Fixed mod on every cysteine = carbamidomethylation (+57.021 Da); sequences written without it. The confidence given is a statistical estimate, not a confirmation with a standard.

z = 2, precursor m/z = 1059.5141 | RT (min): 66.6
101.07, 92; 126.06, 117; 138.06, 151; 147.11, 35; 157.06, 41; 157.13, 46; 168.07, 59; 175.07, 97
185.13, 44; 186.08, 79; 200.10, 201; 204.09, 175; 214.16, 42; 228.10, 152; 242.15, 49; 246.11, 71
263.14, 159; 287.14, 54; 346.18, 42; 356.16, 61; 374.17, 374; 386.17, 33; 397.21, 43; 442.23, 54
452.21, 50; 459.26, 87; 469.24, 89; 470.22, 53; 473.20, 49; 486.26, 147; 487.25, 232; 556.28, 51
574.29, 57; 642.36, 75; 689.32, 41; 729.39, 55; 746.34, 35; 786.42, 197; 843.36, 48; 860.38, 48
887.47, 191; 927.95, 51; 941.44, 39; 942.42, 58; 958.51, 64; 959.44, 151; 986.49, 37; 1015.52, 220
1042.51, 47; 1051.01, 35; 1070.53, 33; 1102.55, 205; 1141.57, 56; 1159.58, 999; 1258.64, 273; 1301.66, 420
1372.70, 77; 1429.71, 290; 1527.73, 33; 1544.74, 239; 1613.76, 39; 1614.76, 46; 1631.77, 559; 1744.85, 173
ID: SSAQLSDGNVGSGATGSRPEGLA
Estimated confidence: 0.99
Lower-ranked matches: nothing close
Chemical formula: C84H140N28O36
Precursor mass error: +7.1 ppm
Intensity explained: 80%
Bond coverage: 17 of 22
From protein: Zinc finger protein 185 (ZNF185, O15231)
Order taken from the database: P19-A23
Assigned peaks: imm Q at 101.07, b2-H2O at 157.06, b2 at 175.07, y2-H2O at 185.13, int. AQ at 200.10, b3-H2O at 228.10, y3-H2O at 242.15, b3 at 246.11, int. SAQ at 287.14, a4 at 346.18, b4-H2O at 356.16, b4 at 374.17, int. DGNV at 386.17, int. PEGL at 397.21, a5 at 459.26, b5-H2O at 469.24, b5-NH3 at 470.22, y5 at 486.26, b5 at 487.25, b6-H2O at 556.28, b6 at 574.29, y6 at 642.36, b7 at 689.32, y7 at 729.39, b8 at 746.34, y8 at 786.42, b9-NH3 at 843.36, b9 at 860.38, y9 at 887.47, y20-H2O^2 at 927.95, b10-H2O at 941.44, b10-NH3 at 942.42, y10 at 958.51, b10 at 959.44, y11 at 1015.52, y12 at 1102.55, y13-H2O at 1141.57, y13 at 1159.58, y14 at 1258.64, y15 at 1372.70, y16 at 1429.71, y17 at 1544.74, y18-H2O at 1613.76, b18-H2O at 1614.76, y18 at 1631.77, y19 at 1744.85

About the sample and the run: The sample comes from Homo sapiens. Sample conditions: material: saliva; clinical group: healthy; fraction: 8. Fragmentation | HCD.